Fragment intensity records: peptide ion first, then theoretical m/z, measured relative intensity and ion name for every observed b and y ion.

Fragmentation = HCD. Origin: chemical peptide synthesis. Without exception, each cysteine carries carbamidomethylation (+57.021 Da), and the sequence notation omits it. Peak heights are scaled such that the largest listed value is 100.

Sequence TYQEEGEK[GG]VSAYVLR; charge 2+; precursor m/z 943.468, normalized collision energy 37
175.119 43 y1
265.118 26 b2
288.203 19 y2
387.271 17 y3
393.177 16 b3
522.219 9 b4
540.236 4 b8++
550.335 22 y4
621.372 26 y5
708.404 100 y6
807.472 75 y7
1049.610 47 y8
1178.653 19 y9
1235.674 83 y10
1364.717 46 y11
1493.759 34 y12
1621.818 7 y13

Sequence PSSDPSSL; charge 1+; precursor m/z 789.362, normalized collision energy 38
132.102 5 y1
185.092 83 b2
219.134 19 y2
272.124 30 b3
306.166 13 y3
387.151 100 b4
403.219 60 y4
484.204 7 b5
518.246 3 y5
571.236 3 b6
658.268 2 b7

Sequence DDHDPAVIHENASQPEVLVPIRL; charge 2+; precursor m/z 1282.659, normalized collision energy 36
288.203 3 y2
368.120 27 b3
483.147 100 b4
498.340 53 y4
580.200 11 b5
597.408 13 y5
651.237 36 b6
710.492 10 y6
750.305 36 b7
765.334 1 b14++
809.561 11 y7
851.468 8 y15++
863.389 18 b8
878.382 2 b16++
908.010 2 y16++
1000.448 6 b9
1035.656 33 y9
1041.589 21 y19++
1099.102 2 y20++
1129.491 3 b10
1163.715 5 y10
1167.632 5 y21++
1225.145 1 y22++
1243.534 2 b11
1250.747 9 y11
1314.571 1 b12
1321.784 5 y12
1435.827 6 y13

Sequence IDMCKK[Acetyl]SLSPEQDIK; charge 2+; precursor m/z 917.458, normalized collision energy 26
147.113 13 y1
260.197 42 y2
503.282 14 y4
657.867 10 y11++
729.378 71 y6
787.863 33 b13++
803.402 100 y13++
816.410 53 y7
818.390 45 b6
860.916 16 y14++
905.422 10 b7
929.494 13 y8
1016.526 53 y9
1018.506 31 b8
1105.538 39 b9
1186.631 52 y10
1314.726 17 y11
1574.719 44 b13

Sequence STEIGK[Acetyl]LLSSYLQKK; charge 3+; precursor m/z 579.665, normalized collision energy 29
147.113 10 y1
189.087 51 b2
275.208 10 y2
318.130 24 b3
403.266 5 y3
427.243 14 y7++
483.785 3 y8++
516.350 4 y4
540.327 14 y9++
625.379 16 y10++
653.890 97 y11++
679.414 10 y5
710.432 85 y12++
766.446 53 y6
774.953 100 y13++
825.477 8 y14++
853.478 56 y7
966.562 31 y8
1079.646 29 y9
1306.773 4 y11

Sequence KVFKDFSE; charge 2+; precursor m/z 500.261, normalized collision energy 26
148.060 21 y1
228.171 11 b2
235.092 21 y2
375.239 7 b3
382.161 4 y3
383.218 3 b6++
426.734 7 b7++
497.188 3 y4
503.334 4 b4
618.361 5 b5
625.283 18 y5
765.429 11 b6
772.351 100 y6
852.461 12 b7
871.420 67 y7

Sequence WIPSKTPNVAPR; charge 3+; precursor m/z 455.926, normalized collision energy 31
175.119 5 y1
272.172 100 y2
300.171 8 b2
327.190 5 y6++
343.209 11 y3
377.714 3 y7++
397.223 2 b3
441.761 9 y8++
442.277 9 y4
485.277 14 y9++
533.804 56 y10++
556.320 4 y5
590.346 2 y11++
653.373 93 y6
754.421 39 y7
882.516 10 y8
969.548 12 y9

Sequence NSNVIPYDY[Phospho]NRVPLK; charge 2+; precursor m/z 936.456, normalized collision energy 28
147.113 1 y1
202.082 15 b2
316.125 24 b3
357.250 8 y3
415.194 75 b4
528.278 14 b5
672.821 23 y10++
726.462 2 y6
729.363 7 y11++
835.919 2 y13++
879.435 2 y14++
969.492 4 y7
1084.519 3 y8
1344.635 100 y10
1457.719 10 y11
1515.663 3 b12

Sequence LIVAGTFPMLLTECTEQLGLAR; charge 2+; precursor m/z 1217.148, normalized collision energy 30
175.119 14 y1
227.175 56 b2
246.156 8 y2
326.244 25 b3
397.281 6 b4
416.262 27 y4
529.346 12 y5
555.350 16 b6
657.404 22 y6
702.419 6 b7
786.447 7 y7
866.442 21 y15++
939.976 6 y16++
1047.525 34 y9
1176.568 34 y10
1277.615 70 y11
1390.699 52 y12
1503.784 23 y13
1634.824 6 y14
1731.877 100 y15

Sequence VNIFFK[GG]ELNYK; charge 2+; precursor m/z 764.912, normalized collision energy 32
147.113 6 y1
214.119 100 b2
310.176 11 y2
327.203 26 b3
424.219 16 y3
454.745 1 y6++
474.271 3 b4
528.280 7 y7++
537.303 17 y4
601.814 9 y8++
621.340 2 b5
658.356 5 y9++
666.346 23 y5
715.377 2 y10++
863.477 1 b6
908.484 29 y6
1055.552 48 y7
1202.620 58 y8
1315.704 13 y9
1429.747 2 y10

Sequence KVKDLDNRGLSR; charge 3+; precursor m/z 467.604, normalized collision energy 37
175.119 21 y1
228.171 5 b2
262.151 4 y2
351.704 100 y6++
375.235 3 y3
409.217 3 y7++
432.257 13 y4
465.759 45 y8++
523.273 24 y9++
587.320 72 y10++
636.855 55 y11++
702.401 3 y6

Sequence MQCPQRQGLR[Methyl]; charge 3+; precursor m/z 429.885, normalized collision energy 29
189.135 7 y1
260.106 10 b2
322.204 2 y5++
359.240 2 y3
386.233 2 y6++
420.137 2 b3
434.759 46 y7++
487.299 3 y4
514.775 100 y8++
578.804 56 y9++

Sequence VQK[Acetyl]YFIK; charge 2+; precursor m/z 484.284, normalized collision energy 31
147.113 41 y1
228.134 27 b2
260.197 25 y2
281.155 2 b4++
370.721 2 y5++
398.240 17 b3
407.265 32 y3
434.750 11 y6++
561.303 5 b4
570.329 39 y4
708.372 3 b5
740.434 100 y5
868.493 38 y6

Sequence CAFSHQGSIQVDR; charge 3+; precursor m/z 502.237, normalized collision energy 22
175.119 6 y1
232.075 25 b2
259.140 5 y4++
290.146 4 y2
315.682 6 y5++
366.150 14 b6++
379.143 7 b3
389.214 14 y3
394.661 5 b7++
438.177 13 b8++
451.738 6 y8++
494.719 4 b9++
517.273 33 y4
520.268 11 y9++
558.748 7 b10++
563.784 25 y10++
603.234 6 b5
630.357 8 y5
637.318 100 y11++
672.836 26 y12++
717.389 6 y6
774.410 18 y7
875.346 8 b8
902.469 5 y8
988.431 3 b9